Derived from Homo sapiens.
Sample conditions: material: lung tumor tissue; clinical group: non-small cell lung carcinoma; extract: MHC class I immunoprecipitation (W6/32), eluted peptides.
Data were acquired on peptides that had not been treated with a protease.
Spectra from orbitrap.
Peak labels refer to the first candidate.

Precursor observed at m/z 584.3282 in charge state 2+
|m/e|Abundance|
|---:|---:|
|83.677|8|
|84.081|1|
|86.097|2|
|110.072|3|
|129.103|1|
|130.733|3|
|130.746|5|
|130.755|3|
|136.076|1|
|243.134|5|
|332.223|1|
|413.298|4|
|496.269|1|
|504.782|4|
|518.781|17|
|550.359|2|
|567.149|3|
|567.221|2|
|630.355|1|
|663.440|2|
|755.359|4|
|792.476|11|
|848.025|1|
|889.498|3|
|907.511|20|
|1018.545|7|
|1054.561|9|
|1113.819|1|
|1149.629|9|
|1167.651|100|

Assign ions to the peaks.
* 755.359 = y6
* 413.298 = b3
* 550.359 = b4
* 663.440 = b5
* 332.223 = b5++
* 792.476 = b6
* 907.511 = b7
* 518.781 = b8++
* 243.134 = y2-H2O
* 889.498 = b7-H2O
* 1018.545 = b8-H2O
* 1167.651 = precursor
* 84.081 = imm. K-NH3
* 86.097 = imm. L/I
* 110.072 = imm. H

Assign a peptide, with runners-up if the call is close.
RKKHLEDEL [very strong]

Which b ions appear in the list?
b3, b4, b5, b6, b7 and b8.

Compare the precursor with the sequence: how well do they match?
The error is +0.9 ppm relative to the theoretical m/z of 584.3277.

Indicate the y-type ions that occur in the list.
y6.

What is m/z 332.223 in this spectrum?
m/z 332.223 represents b5++, namely the first 5 residues (RKKHL), charge 2+.